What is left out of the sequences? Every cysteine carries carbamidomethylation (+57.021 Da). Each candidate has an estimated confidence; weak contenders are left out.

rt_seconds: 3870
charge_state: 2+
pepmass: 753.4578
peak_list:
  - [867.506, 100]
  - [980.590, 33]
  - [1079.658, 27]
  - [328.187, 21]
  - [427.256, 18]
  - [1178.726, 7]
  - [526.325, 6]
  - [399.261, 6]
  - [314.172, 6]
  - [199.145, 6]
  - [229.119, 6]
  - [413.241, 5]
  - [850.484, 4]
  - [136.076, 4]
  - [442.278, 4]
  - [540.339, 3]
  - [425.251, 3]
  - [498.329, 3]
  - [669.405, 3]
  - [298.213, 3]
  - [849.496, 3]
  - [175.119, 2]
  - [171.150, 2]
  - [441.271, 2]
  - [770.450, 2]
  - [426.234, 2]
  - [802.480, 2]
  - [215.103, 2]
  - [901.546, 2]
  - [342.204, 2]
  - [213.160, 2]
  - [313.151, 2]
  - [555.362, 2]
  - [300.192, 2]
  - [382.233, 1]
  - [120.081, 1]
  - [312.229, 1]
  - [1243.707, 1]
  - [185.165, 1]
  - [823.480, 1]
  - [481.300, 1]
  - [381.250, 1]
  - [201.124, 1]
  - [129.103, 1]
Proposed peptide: LDVVVIPTNLPVAR (99%)
Theoretical neutral mass: 1504.8977 Da
Precursor mass error: +2.2 ppm
Share of listed intensity explained: 93%
Bonds covered: 10 of 13
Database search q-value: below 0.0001
Neutral mass: 1504.901 Da
Peak identities: 171.150 = internal-VV-CO, 175.119 = y1, 185.165 = internal-VI-CO, 199.145 = internal-VV, 201.124 = a2, 213.160 = internal-VI, 215.103 = internal-DV, 229.119 = b2, 298.213 = internal-VVV, 300.192 = a3, 312.229 = internal-VVI, 313.151 = internal-PTN, 314.172 = internal-DVV, 328.187 = b3, 381.250 = internal-LPVA, 399.261 = a4, 413.241 = internal-DVVV, 425.251 = y4-NH3, 426.234 = internal-IPTN, 427.256 = b4, 442.278 = y4, 498.329 = a5, 526.325 = b5, 555.362 = y5, 669.405 = y6, 770.450 = y7, 849.496 = y8-H2O, 850.484 = y8-NH3, 867.506 = y8, 980.590 = y9, 1079.658 = y10, 1178.726 = y11

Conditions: Recorded for this sample: organism: Treponema phagedenis; material: cell pellet. Peptides were produced with trypsin as the protease. Note that the instrument was Q Exactive.